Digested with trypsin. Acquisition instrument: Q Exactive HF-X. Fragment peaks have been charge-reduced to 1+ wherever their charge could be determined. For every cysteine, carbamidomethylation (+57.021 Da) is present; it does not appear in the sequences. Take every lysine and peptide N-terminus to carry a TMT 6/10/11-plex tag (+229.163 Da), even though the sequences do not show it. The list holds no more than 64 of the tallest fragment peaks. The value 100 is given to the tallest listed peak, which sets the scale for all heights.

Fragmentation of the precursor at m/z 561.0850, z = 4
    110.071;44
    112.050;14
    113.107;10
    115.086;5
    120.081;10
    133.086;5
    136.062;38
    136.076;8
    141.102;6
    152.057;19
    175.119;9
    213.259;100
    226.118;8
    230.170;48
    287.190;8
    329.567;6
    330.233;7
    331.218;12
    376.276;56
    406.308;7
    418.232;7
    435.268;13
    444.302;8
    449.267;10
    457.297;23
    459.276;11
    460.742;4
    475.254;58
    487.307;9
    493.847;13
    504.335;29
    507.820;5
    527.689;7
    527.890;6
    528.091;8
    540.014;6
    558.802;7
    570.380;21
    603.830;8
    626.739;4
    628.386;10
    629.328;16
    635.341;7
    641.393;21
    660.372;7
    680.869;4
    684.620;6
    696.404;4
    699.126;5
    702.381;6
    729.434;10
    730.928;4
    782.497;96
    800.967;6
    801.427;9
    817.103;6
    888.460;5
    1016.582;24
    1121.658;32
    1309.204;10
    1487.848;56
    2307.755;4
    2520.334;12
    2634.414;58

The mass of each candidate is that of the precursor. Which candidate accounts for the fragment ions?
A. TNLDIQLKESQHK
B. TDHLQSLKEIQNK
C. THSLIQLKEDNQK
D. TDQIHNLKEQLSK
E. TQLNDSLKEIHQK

E, i.e. TQLNDSLKEIHQK.

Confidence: 0.99
Identified fragments: 376.276 is y1; 504.335 is y2; 641.393 is y3; 331.218 is b1; 459.276 is b2; 801.427 is b5; 888.460 is b6; 1487.848 is b9; 800.967 is b10²⁺; 487.307 is y2-NH3; 110.071 is Imm-H; 230.170 is whole tag